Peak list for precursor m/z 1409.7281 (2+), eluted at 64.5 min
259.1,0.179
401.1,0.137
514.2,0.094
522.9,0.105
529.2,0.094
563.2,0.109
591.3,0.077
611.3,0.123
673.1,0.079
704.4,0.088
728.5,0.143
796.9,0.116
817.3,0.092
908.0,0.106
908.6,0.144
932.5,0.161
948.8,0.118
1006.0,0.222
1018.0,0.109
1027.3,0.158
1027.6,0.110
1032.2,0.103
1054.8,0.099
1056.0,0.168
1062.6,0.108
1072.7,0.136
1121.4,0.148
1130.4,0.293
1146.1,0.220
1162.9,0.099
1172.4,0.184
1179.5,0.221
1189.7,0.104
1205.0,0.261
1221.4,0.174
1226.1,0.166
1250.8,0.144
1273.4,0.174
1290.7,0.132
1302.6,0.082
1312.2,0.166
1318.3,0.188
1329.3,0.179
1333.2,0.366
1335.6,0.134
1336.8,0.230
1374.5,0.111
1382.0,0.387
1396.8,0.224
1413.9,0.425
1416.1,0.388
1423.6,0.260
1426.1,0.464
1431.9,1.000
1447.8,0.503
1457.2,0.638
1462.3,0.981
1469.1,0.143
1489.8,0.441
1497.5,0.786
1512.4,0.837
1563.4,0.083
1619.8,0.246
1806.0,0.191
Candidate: GEDVLLTGEVWTDITQTAANIELTTK (confidence 0.90)
Chemical formula: C123H200N30O45; Calculated monoisotopic mass: 2817.4284 Da; Precursor error: +4.7 ppm; Cleavages seen: 10 of 25; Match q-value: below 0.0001; Source protein: Large ribosomal subunit protein uL6 (rpl6, A9A5H9); Taxon: Nitrosopumilus maritimus; Neutral mass: 2817.442 Da
Explained peaks:
259.1,0.179 ?
401.1,0.137 b4
514.2,0.094 b5
522.9,0.105 ?
529.2,0.094 ?
563.2,0.109 ?
591.3,0.077 y5
611.3,0.123 ?
673.1,0.079 ?
704.4,0.088 y6
728.5,0.143 b7
796.9,0.116 ?
817.3,0.092 ?
908.0,0.106 ?
908.6,0.144 ?
932.5,0.161 ?
948.8,0.118 ?
1006.0,0.222 ?
1018.0,0.109 y18^2+
1027.3,0.158 ?
1027.6,0.110 ?
1032.2,0.103 ?
1054.8,0.099 ?
1056.0,0.168 ?
1062.6,0.108 ?
1072.7,0.136 ?
1121.4,0.148 ?
1130.4,0.293 ?
1146.1,0.220 ?
1162.9,0.099 ?
1172.4,0.184 ?
1179.5,0.221 ?
1189.7,0.104 y11
1205.0,0.261 ?
1221.4,0.174 ?
1226.1,0.166 ?
1250.8,0.144 ?
1273.4,0.174 ?
1290.7,0.132 y12
1302.6,0.082 ?
1312.2,0.166 ?
1318.3,0.188 ?
1329.3,0.179 ?
1333.2,0.366 ?
1335.6,0.134 ?
1336.8,0.230 ?
1374.5,0.111 ?
1382.0,0.387 ?
1396.8,0.224 ?
1413.9,0.425 ?
1416.1,0.388 ?
1423.6,0.260 ?
1426.1,0.464 ?
1431.9,1.000 ?
1447.8,0.503 ?
1457.2,0.638 ?
1462.3,0.981 ?
1469.1,0.143 ?
1489.8,0.441 ?
1497.5,0.786 ?
1512.4,0.837 ?
1563.4,0.083 ?
1619.8,0.246 y15
1806.0,0.191 y16

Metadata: Material from Nitrosopumilus maritimus SCM1 was analysed. Recorded for this sample: strain: SCM1; material: whole cells; medium: trace metal clean medium with 1 mM ammonia. Digestion enzyme: trypsin. Source instrument: Orbitrap Fusion. Fragment m/z values are accurate only to about 0.5.